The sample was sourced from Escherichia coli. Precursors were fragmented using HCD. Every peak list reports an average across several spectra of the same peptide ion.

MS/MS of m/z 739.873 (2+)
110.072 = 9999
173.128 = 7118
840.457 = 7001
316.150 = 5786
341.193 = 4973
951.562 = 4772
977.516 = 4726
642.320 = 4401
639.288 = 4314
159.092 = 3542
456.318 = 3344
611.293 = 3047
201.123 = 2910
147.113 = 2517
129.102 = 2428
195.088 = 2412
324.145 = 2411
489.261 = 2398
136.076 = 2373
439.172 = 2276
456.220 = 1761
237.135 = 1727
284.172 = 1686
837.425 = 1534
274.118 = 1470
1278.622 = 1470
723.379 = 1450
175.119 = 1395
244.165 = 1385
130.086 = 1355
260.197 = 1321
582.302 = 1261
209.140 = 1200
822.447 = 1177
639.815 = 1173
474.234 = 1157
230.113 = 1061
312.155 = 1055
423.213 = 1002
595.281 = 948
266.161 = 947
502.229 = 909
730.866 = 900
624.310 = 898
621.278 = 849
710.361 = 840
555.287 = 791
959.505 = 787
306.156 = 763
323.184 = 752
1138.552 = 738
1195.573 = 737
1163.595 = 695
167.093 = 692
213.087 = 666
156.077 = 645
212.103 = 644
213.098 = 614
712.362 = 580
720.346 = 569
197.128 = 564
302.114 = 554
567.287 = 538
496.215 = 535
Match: TVDWHVVSVDGHK (almost certain, 99%)
Modifications: none
Elemental formula: C66H99N19O20
Calculated monoisotopic mass: 1477.7314 Da
Matched intensity: 81%
Backbone bonds with an ion: 10 of 12
Taxon: Escherichia coli
Stretches of unproven order: T1-V2
Assignments:
110.072 = 9999 immonium H
173.128 = 7118 a2
840.457 = 7001 y8
316.150 = 5786 b3
341.193 = 4973 y3
951.562 = 4772 unassigned
977.516 = 4726 y9
642.320 = 4401 y6
639.288 = 4314 b5
159.092 = 3542 immonium W
456.318 = 3344 unassigned
611.293 = 3047 a5
201.123 = 2910 b2
147.113 = 2517 y1
129.102 = 2428 y1-H2O
195.088 = 2412 int. GH
324.145 = 2411 int. WH
489.261 = 2398 y9^2
136.076 = 2373 unassigned
439.172 = 2276 int. DWH
456.220 = 1761 y4
237.135 = 1727 int. HV
284.172 = 1686 y2
837.425 = 1534 b7
274.118 = 1470 int. DW-CO
1278.622 = 1470 y11
723.379 = 1450 y7-H2O
175.119 = 1395 unassigned
244.165 = 1385 unassigned
130.086 = 1355 y1-NH3
260.197 = 1321 unassigned
582.302 = 1261 y10^2
209.140 = 1200 int. HV-CO
822.447 = 1177 y8-H2O
639.815 = 1173 y11^2
474.234 = 1157 a4
230.113 = 1061 unassigned
312.155 = 1055 unassigned
423.213 = 1002 int. WHV
595.281 = 948 unassigned
266.161 = 947 y2-H2O
502.229 = 909 b4
730.866 = 900 precursor-H2O^2
624.310 = 898 y6-H2O
621.278 = 849 b5-H2O
710.361 = 840 unassigned
555.287 = 791 y5
959.505 = 787 y9-H2O
306.156 = 763 unassigned
323.184 = 752 y3-H2O
1138.552 = 738 b10
1195.573 = 737 b11
1163.595 = 695 y10
167.093 = 692 int. GH-CO
213.087 = 666 unassigned
156.077 = 645 unassigned
212.103 = 644 unassigned
213.098 = 614 unassigned
712.362 = 580 unassigned
720.346 = 569 b6-H2O
197.128 = 564 unassigned
302.114 = 554 int. DW
567.287 = 538 unassigned
496.215 = 535 unassigned